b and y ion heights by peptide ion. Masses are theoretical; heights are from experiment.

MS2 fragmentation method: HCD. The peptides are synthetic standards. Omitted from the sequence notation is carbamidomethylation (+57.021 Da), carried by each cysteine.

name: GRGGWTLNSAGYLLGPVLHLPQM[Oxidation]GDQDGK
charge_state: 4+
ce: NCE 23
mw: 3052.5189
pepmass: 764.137
mass: [147.113, 204.134, 319.161, 447.220, 465.233, 500.752, 517.593, 529.262, 574.294, 610.794, 611.989, 615.300, 619.268, 667.336, 677.825, 685.351, 688.378, 723.878, 727.359, 728.384, 752.389, 763.415, 775.885, 804.396, 812.427, 831.434, 842.427, 847.432, 850.449, 860.938, 909.458, 912.462, 917.480, 947.473, 991.415, 999.012, 999.506, 1000.496, 1027.522, 1057.517, 1220.581]
h: [5, 5, 1, 3, 7, 3, 6, 5, 2, 13, 2, 7, 2, 18, 6, 3, 3, 6, 3, 14, 8, 32, 36, 100, 3, 3, 51, 6, 3, 65, 4, 5, 25, 6, 13, 5, 7, 5, 19, 10, 8]
ann: ["y1", "y2", "y3", "y4", "b9++", "b10++", "y14+++", "b11++", "y16+++", "b12++", "y17+++", "b6", "y6", "b13++", "y12++", "y19+++", "b20+++", "b14++", "y13++", "b7", "b15++", "b22+++", "y14++", "y15++", "b23+++", "b24+++", "b8", "y24+++", "b17++", "y16++", "y25+++", "b26+++", "y17++", "y27+++", "y9", "y18++", "y28+++", "b10", "y19++", "b11", "b12"]

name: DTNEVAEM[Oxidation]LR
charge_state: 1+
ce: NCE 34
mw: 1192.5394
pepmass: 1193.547
mass: [175.119, 288.203, 331.125, 435.238, 460.167, 559.236, 630.273, 734.387, 759.316, 1078.520]
h: [100, 33, 12, 22, 86, 36, 28, 14, 24, 35]
ann: ["y1", "y2", "b3", "y3", "b4", "b5", "b6", "y6", "b7", "y9"]

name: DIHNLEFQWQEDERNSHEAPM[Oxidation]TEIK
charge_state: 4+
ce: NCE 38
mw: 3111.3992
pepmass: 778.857
mass: [147.113, 229.118, 260.197, 297.156, 361.677, 366.177, 367.691, 389.239, 435.211, 480.220, 490.287, 536.261, 593.304, 637.323, 722.347, 734.375, 779.370, 805.412, 836.883, 869.415, 901.405, 916.417, 934.455, 965.434, 997.474, 1021.454, 1058.474, 1154.504, 1183.553]
h: [55, 5, 57, 2, 3, 100, 10, 10, 7, 77, 19, 2, 53, 5, 82, 36, 24, 18, 5, 33, 7, 5, 13, 5, 18, 4, 4, 3, 5]
ann: ["y1", "b2", "y2", "b5++", "b6++", "b3", "y6++", "y3", "b7++", "b4", "y4", "y9++", "b5", "y5", "b6", "y6", "y13++", "y7", "y14++", "b7", "y15++", "y22+++", "y8", "y16++", "b8", "b16++", "y17++", "b18++", "b9"]

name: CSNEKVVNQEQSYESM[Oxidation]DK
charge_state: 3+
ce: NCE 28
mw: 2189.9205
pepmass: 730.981
mass: [147.113, 248.070, 262.140, 359.663, 362.113, 394.660, 409.175, 438.176, 466.219, 491.155, 496.207, 502.205, 530.248, 566.727, 594.769, 619.250, 625.250, 630.756, 658.799, 687.778, 702.315, 718.319, 737.312, 788.313, 817.387, 850.893, 875.345, 915.415, 931.430, 972.436, 1003.404, 1015.952, 1059.489, 1132.446, 1188.531, 1260.505, 1374.548]
h: [3, 18, 5, 1, 5, 4, 7, 3, 13, 15, 38, 9, 34, 2, 36, 9, 38, 8, 13, 8, 13, 28, 1, 47, 50, 6, 100, 7, 23, 17, 60, 7, 10, 28, 14, 4, 5]
ann: ["y1", "b2", "y2", "b6++", "b3", "y6++", "y3", "y7++", "b8++", "b4", "y4", "y8++", "b9++", "y9++", "b10++", "b5", "y5", "y10++", "b11++", "y11++", "b12++", "b6", "y12++", "y6", "b7", "y14++", "y7", "y15++", "b8", "y16++", "y8", "y17++", "b9", "y9", "b10", "y10", "y11"]

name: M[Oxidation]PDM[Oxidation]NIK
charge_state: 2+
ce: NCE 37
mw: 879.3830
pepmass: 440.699
mass: [147.113, 260.197, 367.181, 374.240, 521.275, 636.302, 733.355]
h: [100, 22, 22, 24, 15, 29, 16]
ann: ["y1", "y2", "y6++", "y3", "y4", "y5", "y6"]

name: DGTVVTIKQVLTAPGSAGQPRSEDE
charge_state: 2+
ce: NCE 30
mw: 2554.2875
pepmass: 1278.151
mass: [274.103, 373.172, 472.240, 573.288, 686.372, 732.316, 814.467, 917.396, 935.469, 942.525, 988.433, 992.011, 1041.594, 1042.535, 1075.465, 1092.069, 1132.487, 1141.603, 1147.111, 1154.678, 1192.127, 1204.624, 1220.638, 1229.539, 1255.726, 1300.576, 1326.763, 1401.624, 1514.708, 1613.777]
h: [10, 22, 17, 21, 10, 23, 4, 9, 21, 30, 7, 10, 32, 19, 2, 10, 5, 5, 9, 14, 3, 27, 32, 100, 6, 31, 15, 26, 15, 4]
ann: ["b3", "b4", "b5", "b6", "b7", "y6", "b8", "y8", "y18++", "b9", "y9", "y19++", "b10", "y20++", "y10", "y21++", "y11", "y22++", "b23++", "b11", "y23++", "b24++", "y24++", "y12", "b12", "y13", "b13", "y14", "y15", "y16"]

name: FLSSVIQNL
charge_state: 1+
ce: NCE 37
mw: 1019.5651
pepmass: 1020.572
mass: [132.102, 246.145, 261.160, 348.192, 374.203, 435.224, 487.287, 534.292, 647.376]
h: [7, 14, 100, 26, 4, 9, 1, 8, 1]
ann: ["y1", "y2", "b2", "b3", "y3", "b4", "y4", "b5", "b6"]

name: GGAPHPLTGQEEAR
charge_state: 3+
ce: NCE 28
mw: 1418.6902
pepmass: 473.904
mass: [115.050, 175.119, 186.087, 246.156, 283.140, 375.199, 500.757, 504.241, 569.286, 617.812, 630.336, 632.300, 689.321, 731.383, 790.369, 1000.506]
h: [21, 37, 32, 27, 15, 36, 32, 100, 48, 76, 18, 27, 33, 32, 28, 62]
ann: ["b2", "y1", "b3", "y2", "b4", "y3", "y9++", "y4", "y10++", "y11++", "b7", "y5", "y6", "b8", "y7", "y9"]

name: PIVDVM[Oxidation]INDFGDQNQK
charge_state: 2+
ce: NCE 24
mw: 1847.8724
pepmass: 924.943
mass: [147.113, 211.144, 275.171, 310.213, 389.214, 425.239, 517.273, 524.308, 632.300, 663.293, 671.343, 689.321, 712.827, 784.427, 819.875, 836.390, 876.417, 898.470, 951.417, 1013.497, 1065.460, 1160.566, 1178.544, 1325.579, 1332.614, 1424.647, 1460.673, 1539.674, 1638.743]
h: [15, 97, 11, 63, 25, 100, 40, 66, 19, 8, 60, 50, 4, 43, 50, 59, 14, 20, 36, 27, 93, 14, 59, 82, 15, 32, 7, 54, 35]
ann: ["y1", "b2", "y2", "b3", "y3", "b4", "y4", "b5", "y5", "y11++", "b6", "y6", "y12++", "b7", "y14++", "y7", "y15++", "b8", "y8", "b9", "y9", "b10", "y10", "y11", "b12", "y12", "b13", "y13", "y14"]

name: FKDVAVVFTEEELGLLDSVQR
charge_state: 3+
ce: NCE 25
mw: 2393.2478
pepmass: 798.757
mass: [175.119, 303.178, 402.246, 489.278, 500.793, 561.303, 604.305, 633.324, 660.372, 697.846, 717.389, 759.440, 782.898, 830.473, 839.440, 887.495, 906.508, 1000.579, 1007.556, 1129.621, 1258.664, 1265.641, 1394.684]
h: [7, 10, 7, 20, 7, 8, 59, 6, 17, 14, 53, 29, 9, 25, 5, 100, 13, 22, 6, 8, 6, 5, 9]
ann: ["y1", "y2", "y3", "y4", "y9++", "b5", "y5", "b11++", "b6", "b12++", "y6", "b7", "b14++", "y7", "b15++", "y8", "b8", "y9", "b9", "y10", "y11", "b11", "b12"]